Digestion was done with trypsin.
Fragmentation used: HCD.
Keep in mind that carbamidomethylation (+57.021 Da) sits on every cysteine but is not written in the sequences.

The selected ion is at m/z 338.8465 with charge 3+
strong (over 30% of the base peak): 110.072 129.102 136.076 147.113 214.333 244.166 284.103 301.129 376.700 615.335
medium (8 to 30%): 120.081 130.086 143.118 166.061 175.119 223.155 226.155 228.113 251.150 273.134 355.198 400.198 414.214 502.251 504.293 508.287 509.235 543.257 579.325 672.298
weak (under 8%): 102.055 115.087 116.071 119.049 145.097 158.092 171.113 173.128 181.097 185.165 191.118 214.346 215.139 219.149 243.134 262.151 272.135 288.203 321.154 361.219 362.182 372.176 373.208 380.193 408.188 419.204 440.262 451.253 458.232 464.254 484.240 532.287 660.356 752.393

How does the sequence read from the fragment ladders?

In neutral form, the 3+ precursor at m/z 338.8465 has a mass of 1013.518 Da.

y ions: C-terminus first, starting mass water plus a proton (19.018):
y1 147.113: +128.095 = K
y2 244.166: +97.053 = P
y3 373.208: +129.042 = E
y4 502.251: +129.043 = E
y5 615.335: +113.084 = L/I
y6 752.393: +137.058 = H
Step from the last y ion to MH+: 262.13 = a gap that fits V + Y (order open)

That gives [gap 262.13]HLEEPK; these steps do not settle the rest. Read L as L or I.

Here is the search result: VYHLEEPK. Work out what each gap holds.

VY accounts for the 262.13 gap (calc. 262.132).
The peptide's calculated mass is 1013.518 Da.

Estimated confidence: 99%
Identified fragments: 147.113 (y1), 244.166 (y2), 373.208 (y3), 502.251 (y4), 615.335 (y5), 752.393 (y6), 376.700 (y6^2), 458.232 (y7^2), 400.198 (b3), 129.102 (y1-H2O), 130.086 (y1-NH3), 226.155 (y2-H2O), 355.198 (y3-H2O), 484.240 (y4-H2O), 362.182 (int HLE-H2O), 372.176 (int LEE), 380.193 (int HLE), 414.214 (int YHL), 509.235 (int HLEE), 543.257 (int YHLE), 102.055 (imm. E), 110.072 (imm. H), 136.076 (imm. Y)